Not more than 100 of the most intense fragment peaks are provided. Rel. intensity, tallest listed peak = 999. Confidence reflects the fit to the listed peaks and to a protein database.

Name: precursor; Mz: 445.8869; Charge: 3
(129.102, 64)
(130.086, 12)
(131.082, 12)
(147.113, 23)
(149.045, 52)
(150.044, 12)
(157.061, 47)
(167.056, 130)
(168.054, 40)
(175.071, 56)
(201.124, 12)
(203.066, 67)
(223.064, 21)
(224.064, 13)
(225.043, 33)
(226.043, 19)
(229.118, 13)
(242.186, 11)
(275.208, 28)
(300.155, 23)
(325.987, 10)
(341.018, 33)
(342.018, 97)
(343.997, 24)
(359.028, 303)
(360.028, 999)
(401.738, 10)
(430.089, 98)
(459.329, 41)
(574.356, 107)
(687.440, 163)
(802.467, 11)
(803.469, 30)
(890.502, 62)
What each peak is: no assignments
Assignment: no confident match

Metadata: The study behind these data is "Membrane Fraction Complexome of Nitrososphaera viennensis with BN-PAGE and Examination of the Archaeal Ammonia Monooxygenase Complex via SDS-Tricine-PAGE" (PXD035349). Organism: Nitrososphaera viennensis EN76. Sample details: strain: EN76; material: membrane fraction; medium: freshwater medium with ammonium chloride and pyruvate; setting: continuous bioreactor culture; extract: n-dodecyl-beta-D-maltoside solubilised membrane proteins, gel bands. Enzymatic digestion was performed using trypsin. Spectra from Q Exactive HF. The software merged each recognised isotope cluster into one peak at charge 1.